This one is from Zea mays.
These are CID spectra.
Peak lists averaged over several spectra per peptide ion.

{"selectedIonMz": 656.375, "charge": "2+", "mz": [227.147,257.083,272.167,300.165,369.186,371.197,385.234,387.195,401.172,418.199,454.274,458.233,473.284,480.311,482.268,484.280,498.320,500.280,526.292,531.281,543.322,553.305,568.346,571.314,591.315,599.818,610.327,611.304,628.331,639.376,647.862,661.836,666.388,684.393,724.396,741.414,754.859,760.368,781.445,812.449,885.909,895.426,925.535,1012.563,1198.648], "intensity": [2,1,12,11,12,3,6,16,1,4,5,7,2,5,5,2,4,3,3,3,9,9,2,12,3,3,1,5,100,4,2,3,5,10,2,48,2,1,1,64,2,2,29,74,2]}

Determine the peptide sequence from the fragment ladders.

The precursor ion (m/z 656.375, charge 2+) has a neutral mass of 1310.735 Da.

Beginning at water plus a proton (19.018), read the y ions from the C-terminus:
y ion 418.199: +399.181 = residues not identified by this step
y ion 531.281: +113.082 = L/I
y ion 628.331: +97.050 = P
y ion 741.414: +113.083 = L/I
y ion 812.449: +71.035 = A
y ion 925.535: +113.086 = L/I
y ion 1012.563: +87.028 = S
y ion 1198.648: +186.085 = W
Going from the last y ion to the whole peptide (MH+): 113.09 = L/I

b series from the N-terminal end, starting value H+ (1.007):
b2 300.165: +299.158 = a gap, perhaps L/I + W
b3 387.195: +87.030 = S
b4 500.280: +113.085 = L/I
b5 571.314: +71.034 = A
b6 684.393: +113.079 = L/I
b7 781.445: +97.052 = P

These singly charged ions give only part of the sequence: LWSLALPL{399.181}. Leu and Ile weigh the same, so both are written L.

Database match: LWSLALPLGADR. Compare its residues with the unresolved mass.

The gap of 399.181 is GADR, calculated 399.187.
Total: 1310.735 Da calculated, 1310.735 Da from the precursor.

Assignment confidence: almost certain, 99%
Peak labels:
a2: 272.167
b2: 300.165
b3-H2O: 369.186
int(SLAL): 385.234
b3: 387.195
y4-NH3: 401.172
y4: 418.199
int(WSLA): 458.233
b4-H2O: 482.268
b4: 500.280
y5: 531.281
a5: 543.322
b5-H2O: 553.305
b5: 571.314
y11-NH3++: 591.315
y11++: 599.818
y6-H2O: 610.327
y6-NH3: 611.304
y6: 628.331
parent-NH3++: 647.862
b6-H2O: 666.388
b6: 684.393
y7-NH3: 724.396
y7: 741.414
b7: 781.445
y8: 812.449
y9: 925.535
y10: 1012.563
y11: 1198.648